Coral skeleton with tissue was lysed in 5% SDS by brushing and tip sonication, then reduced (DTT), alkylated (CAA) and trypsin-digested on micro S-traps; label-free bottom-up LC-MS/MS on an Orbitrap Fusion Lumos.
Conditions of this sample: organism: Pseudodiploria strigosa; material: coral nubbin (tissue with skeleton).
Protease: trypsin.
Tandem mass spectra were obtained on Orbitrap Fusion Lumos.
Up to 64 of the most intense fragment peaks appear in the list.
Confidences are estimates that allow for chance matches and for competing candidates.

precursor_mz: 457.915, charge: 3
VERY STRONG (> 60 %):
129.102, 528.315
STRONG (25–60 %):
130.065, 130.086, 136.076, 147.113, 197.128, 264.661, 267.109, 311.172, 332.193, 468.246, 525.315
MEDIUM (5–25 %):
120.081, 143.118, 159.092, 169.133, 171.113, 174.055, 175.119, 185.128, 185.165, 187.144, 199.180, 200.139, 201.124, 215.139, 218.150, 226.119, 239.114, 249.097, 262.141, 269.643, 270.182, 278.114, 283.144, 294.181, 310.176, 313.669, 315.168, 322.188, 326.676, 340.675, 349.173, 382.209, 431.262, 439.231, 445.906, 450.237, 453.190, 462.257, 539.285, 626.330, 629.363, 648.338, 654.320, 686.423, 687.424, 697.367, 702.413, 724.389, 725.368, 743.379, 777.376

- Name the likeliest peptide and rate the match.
  ELKDWATPVNAK
Confidence: 0.99
Alternatives: none

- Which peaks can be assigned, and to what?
  528.315 → y5
129.102 → y1-H2O
147.113 → y1
332.193 → y3
264.661 → y5^2
311.172 → internal PVN
130.086 → y1-NH3
468.246 → b4-H2O
431.262 → y4
215.139 → a2
629.363 → y6
315.168 → y3-NH3
654.320 → b5-H2O
382.209 → internal PVNA
159.092 → Imm-W
725.368 → b6-H2O
218.150 → y2
743.379 → b6
201.124 → y2-NH3
200.139 → y2-H2O

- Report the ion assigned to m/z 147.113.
  m/z 147.113 is y1: the last residue (K), charge 1+.